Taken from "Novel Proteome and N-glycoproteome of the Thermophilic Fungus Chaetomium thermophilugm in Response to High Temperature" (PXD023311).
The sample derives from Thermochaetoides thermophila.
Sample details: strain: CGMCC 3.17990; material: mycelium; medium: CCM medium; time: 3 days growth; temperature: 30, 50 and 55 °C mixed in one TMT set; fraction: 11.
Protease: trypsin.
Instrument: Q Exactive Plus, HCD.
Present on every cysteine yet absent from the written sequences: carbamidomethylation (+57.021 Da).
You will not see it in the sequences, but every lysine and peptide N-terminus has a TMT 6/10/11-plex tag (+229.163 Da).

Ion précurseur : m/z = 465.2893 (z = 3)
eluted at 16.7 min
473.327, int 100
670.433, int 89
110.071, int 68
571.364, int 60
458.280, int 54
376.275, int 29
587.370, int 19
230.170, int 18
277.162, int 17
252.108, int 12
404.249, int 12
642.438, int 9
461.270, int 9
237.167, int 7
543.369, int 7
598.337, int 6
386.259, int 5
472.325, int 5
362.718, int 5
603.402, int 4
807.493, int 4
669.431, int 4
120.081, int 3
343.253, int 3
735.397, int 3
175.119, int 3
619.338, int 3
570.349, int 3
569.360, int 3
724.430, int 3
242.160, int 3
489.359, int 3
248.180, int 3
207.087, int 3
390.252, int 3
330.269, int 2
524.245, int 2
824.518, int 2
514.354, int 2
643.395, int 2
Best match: LDIVHNPK
Conf.: very strong
Modifications: only the fixed ones; Chemical formula: C58[13C]8H110N14[15N]2O16; Calculated monoisotopic mass: 1392.8495 Da; Explained intensity: 87%; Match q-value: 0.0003; Protein's organism: Chaetomium thermophilum; Observed mass: 1392.846 Da
What each peak is:
ion	m/z
immonium H	110.07
intact tag	230.17
y(2)++	237.17
internal HN	252.11
b(1)+	343.25
y(4)++	362.72
y(1)+	376.28
b(5)++	404.25
b(2)+	458.28
b(6)++	461.27
y(2)+	473.33
a(3)+	543.37
y(3)-H2O+	569.36
y(3)-NH3+	570.35
b(3)+	571.36
y(3)+	587.37
a(4)+	642.44
b(4)+	670.43
y(4)+	724.43
b(5)+	807.49